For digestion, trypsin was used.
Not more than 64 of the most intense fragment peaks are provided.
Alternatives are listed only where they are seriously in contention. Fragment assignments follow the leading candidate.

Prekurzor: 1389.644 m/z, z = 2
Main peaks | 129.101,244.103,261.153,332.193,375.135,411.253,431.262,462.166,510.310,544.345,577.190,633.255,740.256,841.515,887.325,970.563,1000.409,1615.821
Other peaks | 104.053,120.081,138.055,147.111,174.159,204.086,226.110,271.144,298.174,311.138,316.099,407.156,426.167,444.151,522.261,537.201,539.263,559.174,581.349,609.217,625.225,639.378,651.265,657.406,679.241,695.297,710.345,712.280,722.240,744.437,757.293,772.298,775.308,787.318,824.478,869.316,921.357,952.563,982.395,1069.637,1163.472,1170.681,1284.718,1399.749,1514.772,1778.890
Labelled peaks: 147.111 (y(1)), 261.153 (y(2)), 332.193 (y(3)), 431.262 (y(4)), 544.345 (y(5)), 841.515 (y(8)), 970.563 (y(9)), 1170.681 (y(11)), 1284.718 (y(12)), 1399.749 (y(13)), 1514.772 (y(14)), 1615.821 (y(15)), 1778.890 (y(16)), 462.166 (b(4)), 577.190 (b(5)), 740.256 (b(6)), 887.325 (b(7)), 1000.409 (b(8)), 1163.472 (b(9)), 129.101 (y(1)-H2O), 316.099 (b(3)-H2O), 444.151 (b(4)-H2O), 722.240 (b(6)-H2O), 869.316 (b(7)-H2O), 982.395 (b(8)-H2O), 298.174 (int PSL), 311.138 (int YF), 375.135 (int MQD), 407.156 (int QDY), 426.167 (int DYF), 104.053 (imm. M), 120.081 (imm. F)
Candidates, best first:
1. DSMQDYFLYTDDNTVEPSLIVANK (prob. 99%)
Modified residues: none
Matched intensity: 67%
Backbone bonds with an ion: 17 of 23